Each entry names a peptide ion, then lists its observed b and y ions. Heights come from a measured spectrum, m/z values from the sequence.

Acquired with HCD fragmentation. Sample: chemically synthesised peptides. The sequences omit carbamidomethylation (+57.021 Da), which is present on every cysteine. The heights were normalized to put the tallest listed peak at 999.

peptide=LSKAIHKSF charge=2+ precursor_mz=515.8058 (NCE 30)
253.1183 340 y_2
389.7503 709 b_7(2+)
400.2554 400 b_4
415.7478 999 y_7(2+)
433.2664 919 b_8(2+)
459.2638 719 y_8(2+)
518.2722 290 y_4
631.3562 320 y_5
702.3933 460 y_6
778.4934 350 b_7
830.4883 360 y_7

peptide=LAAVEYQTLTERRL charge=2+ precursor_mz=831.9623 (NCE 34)
185.1284 250 b_2
256.1656 325 b_3
288.2030 37 y_2
355.2340 62 b_4
444.3041 112 y_3
484.2766 37 b_5
590.3276 150 y_9(2+)
647.3399 25 b_6
654.8489 25 y_10(2+)
704.3832 37 y_11(2+)
739.9017 75 y_12(2+)
766.4150 75 b_13(2+)
775.4203 999 y_13(2+)
787.4785 12 y_6
888.5261 25 y_7
1016.5847 25 y_8
1179.6481 25 y_9
1308.6907 37 y_10

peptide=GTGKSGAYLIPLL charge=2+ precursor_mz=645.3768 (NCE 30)
132.1019 60 y_1
245.1860 130 y_2
342.2387 999 y_3
344.1928 20 b_4
418.2191 40 b_9(2+)
431.2249 20 b_5
455.3228 40 y_4
559.2834 40 b_7
722.3468 120 b_8
835.4308 280 b_9
948.5149 569 b_10

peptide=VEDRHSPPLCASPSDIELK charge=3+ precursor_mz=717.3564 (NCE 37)
147.1128 693 y_1
229.1183 210 b_2
260.1969 451 y_2
362.6723 161 b_6(2+)
389.2395 242 y_3
411.1987 919 b_7(2+)
459.7250 370 b_8(2+)
500.2463 387 b_4
502.3235 210 y_4
516.2671 210 b_9(2+)
596.2824 161 b_10(2+)
637.3052 242 b_5
675.3170 145 b_12(2+)
704.3825 210 y_6
724.3373 999 b_6
801.4352 660 y_7
821.3900 161 b_7
824.8729 129 b_15(2+)
888.4673 306 y_8
918.4428 129 b_8
959.5044 177 y_9
1031.5269 242 b_9
1119.5350 290 y_10

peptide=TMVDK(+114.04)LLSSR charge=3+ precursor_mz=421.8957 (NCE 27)
175.1190 130 y_1
231.6372 30 y_4(2+)
233.0954 370 b_2
262.1510 90 y_2
332.1638 60 b_3
349.1830 999 y_3
409.2481 130 y_6(2+)
447.1908 30 b_4
458.2520 30 b_7(2+)
462.2671 979 y_4
466.7616 110 y_7(2+)
516.2958 280 y_8(2+)
575.3511 390 y_5
581.8161 40 y_9(2+)
689.3287 40 b_5
802.4128 100 b_6
817.4890 70 y_6
932.5160 130 y_7

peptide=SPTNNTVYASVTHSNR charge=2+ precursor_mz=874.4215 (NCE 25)
175.1190 50 y_1
185.0921 50 b_2
286.1397 40 b_3
289.1619 50 y_2
376.1939 180 y_3
400.1827 100 b_4
513.2528 200 y_4
514.2256 150 b_5
614.3005 340 y_5
615.2733 180 b_6
617.8124 10 y_11(2+)
674.8339 60 y_12(2+)
713.3689 110 y_6
714.3417 180 b_7
731.8553 170 y_13(2+)
782.3792 230 y_14(2+)
787.3657 10 b_15(2+)
800.4009 390 y_7
830.9055 210 y_15(2+)
871.4380 450 y_8
877.4050 80 b_8
948.4421 60 b_9
1034.5013 999 y_9
1133.5698 360 y_10
1134.5426 130 b_11
1234.6174 200 y_11
1235.5902 80 b_12
1348.6604 110 y_12
1372.6492 40 b_13
1459.6812 20 b_14
1462.7034 40 y_13
1563.7510 50 y_14
1573.7241 10 b_15

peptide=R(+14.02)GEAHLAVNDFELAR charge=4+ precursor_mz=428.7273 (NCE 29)
175.1190 240 y_1
180.1237 20 y_3(2+)
246.1561 230 y_2
283.1457 370 b_5(2+)
318.1792 10 y_5(2+)
339.6877 519 b_6(2+)
357.1881 70 b_3
359.2401 669 y_3
375.2063 999 b_7(2+)
424.7405 330 b_8(2+)
428.2252 140 b_4
481.7620 270 b_9(2+)
488.2827 789 y_4
513.2634 20 b_14(3+)
539.2755 969 b_10(2+)
565.2841 280 b_5
612.8096 30 b_11(2+)
635.3511 70 y_5
677.3309 10 b_12(2+)
678.3682 110 b_6
749.4053 80 b_7
848.4737 20 b_8

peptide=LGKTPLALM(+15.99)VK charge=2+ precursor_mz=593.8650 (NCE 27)
147.1128 23 y_1
299.2078 272 b_3
393.2166 45 y_3
394.2409 45 y_7(2+)
400.2554 636 b_4
506.3007 45 y_4
508.8123 136 y_9(2+)
537.3230 114 y_10(2+)
577.3378 68 y_5
690.4219 23 y_6
787.4746 999 y_7
888.5223 363 y_8

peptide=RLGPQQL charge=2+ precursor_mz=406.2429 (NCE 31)
132.1019 210 y_1
212.6370 20 b_4(2+)
260.1605 30 y_2
270.1924 170 b_2
276.6663 70 b_5(2+)
327.2139 999 b_3
340.6956 30 b_6(2+)
424.2667 100 b_4
552.3253 739 b_5
680.3839 200 b_6

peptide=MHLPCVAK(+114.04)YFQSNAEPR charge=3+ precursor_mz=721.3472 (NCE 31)
175.1190 100 y_1
269.1067 999 b_2
272.1717 460 y_2
382.1907 929 b_3
401.2143 90 y_3
472.2514 110 y_4
526.2625 70 b_8(2+)
586.2944 190 y_5
607.7941 40 b_9(2+)
639.2742 70 b_5
673.3264 599 y_6
677.3309 70 y_10(2+)
681.3283 30 b_10(2+)
712.8495 60 y_11(2+)
801.3849 480 y_7
809.3797 170 b_7
890.9254 609 y_14(2+)
947.4674 140 y_15(2+)
948.4534 509 y_8
1051.5176 90 b_8
1111.5167 450 y_9
1214.5809 50 b_9
1353.6545 110 y_10
1424.6917 80 y_11

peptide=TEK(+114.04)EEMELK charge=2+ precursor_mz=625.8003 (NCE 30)
147.1128 450 y_1
231.0975 470 b_2
260.1969 599 y_2
389.2395 160 y_3
473.2354 370 b_3
510.7552 709 y_7(2+)
520.2800 290 y_4
575.2764 130 y_8(2+)
602.2780 80 b_4
649.3225 430 y_5
731.3206 50 b_5
778.3651 939 y_6
862.3611 70 b_6
991.4037 150 b_7
1020.5031 999 y_7
1104.4878 60 b_8
1149.5457 70 y_8

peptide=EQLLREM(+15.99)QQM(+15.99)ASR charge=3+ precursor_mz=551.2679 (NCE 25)
175.1190 30 y_1
240.6154 20 y_4(2+)
258.1085 150 b_2
262.1510 60 y_2
304.6447 40 y_5(2+)
333.1881 150 y_3
368.6740 40 y_6(2+)
371.1925 40 b_3
442.1917 50 y_7(2+)
458.7315 20 b_7(2+)
480.2235 280 y_4
506.7130 40 y_8(2+)
522.7607 20 b_8(2+)
584.7635 849 y_9(2+)
608.2820 220 y_5
641.3055 789 y_10(2+)
697.8476 999 y_11(2+)
736.3406 120 y_6
761.8769 30 y_12(2+)
883.3760 20 y_7
916.4557 10 b_7
1012.4186 20 y_8

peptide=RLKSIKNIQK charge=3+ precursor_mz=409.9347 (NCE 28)
147.1128 869 y_1
243.1634 116 b_4(2+)
270.1924 145 b_2
275.1714 217 y_2
299.7054 116 b_5(2+)
315.7003 246 y_5(2+)
363.7529 492 b_6(2+)
372.2423 130 y_6(2+)
388.2554 174 y_3
398.2874 492 b_3
415.7584 159 y_7(2+)
420.7743 565 b_7(2+)
477.3164 999 b_8(2+)
485.3195 290 b_4
502.2984 724 y_4
541.3456 811 b_9(2+)
598.4035 594 b_5
630.3933 680 y_5
726.4985 319 b_6
743.4774 101 y_6
830.5094 87 y_7
840.5414 145 b_7
953.6255 58 b_8